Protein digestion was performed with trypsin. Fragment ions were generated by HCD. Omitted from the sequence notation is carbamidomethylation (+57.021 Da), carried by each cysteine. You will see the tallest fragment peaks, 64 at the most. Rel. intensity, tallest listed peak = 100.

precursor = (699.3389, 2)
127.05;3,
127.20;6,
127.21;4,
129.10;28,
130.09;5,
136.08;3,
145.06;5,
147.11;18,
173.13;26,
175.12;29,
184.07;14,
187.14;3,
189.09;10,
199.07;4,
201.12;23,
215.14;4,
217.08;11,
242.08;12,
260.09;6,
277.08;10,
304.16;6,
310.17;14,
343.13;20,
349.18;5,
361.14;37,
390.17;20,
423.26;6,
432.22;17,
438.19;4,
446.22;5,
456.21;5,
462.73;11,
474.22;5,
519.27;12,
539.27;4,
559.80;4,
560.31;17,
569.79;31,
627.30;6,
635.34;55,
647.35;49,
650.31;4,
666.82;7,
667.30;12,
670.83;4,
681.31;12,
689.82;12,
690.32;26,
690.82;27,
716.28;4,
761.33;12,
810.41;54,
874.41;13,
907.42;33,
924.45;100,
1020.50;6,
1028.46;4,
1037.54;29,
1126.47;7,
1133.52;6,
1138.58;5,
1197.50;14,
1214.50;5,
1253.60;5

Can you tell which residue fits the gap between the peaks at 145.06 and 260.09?
With a residue mass of 115.03, aspartate (D) matches the gap of 115.03.

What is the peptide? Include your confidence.
GSDTLNYSKQER
Assignment confidence: almost certain

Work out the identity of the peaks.
- 175.12: y1
- 304.16: y2
- 432.22: y3
- 560.31: y4
- 647.35: y5
- 810.41: y6
- 924.45: y7
- 462.73: y7²⁺
- 1037.54: y8
- 519.27: y8²⁺
- 1138.58: y9
- 569.79: y9²⁺
- 1253.60: y10
- 627.30: y10²⁺
- 670.83: y11²⁺
- 145.06: b2
- 260.09: b3
- 361.14: b4
- 474.22: b5
- 907.42: y7-NH3
- 1020.50: y8-NH3
- 127.05: b2-H2O
- 242.08: b3-H2O
- 343.13: b4-H2O
- 456.21: b5-H2O
- 446.22: a5
- 690.32: precursor-H2O²⁺
- 690.82: precursor-NH3²⁺
- 187.14: TL-CO internal
- 189.09: DT-CO internal
- 199.07: DT-H2O internal
- 215.14: TL internal
- 217.08: DT internal
- 136.08: Y immonium

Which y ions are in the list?
y1, y2, y3, y4, y5, y6, y7, y8, y9, y10 and y11.

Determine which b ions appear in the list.
b2, b3, b4 and b5.

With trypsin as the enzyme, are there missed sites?
Uncut after K9; total 1.

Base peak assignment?
At m/z 924.45 the ion is y7, which denotes the last 7 residues (NYSKQER), charge 1+.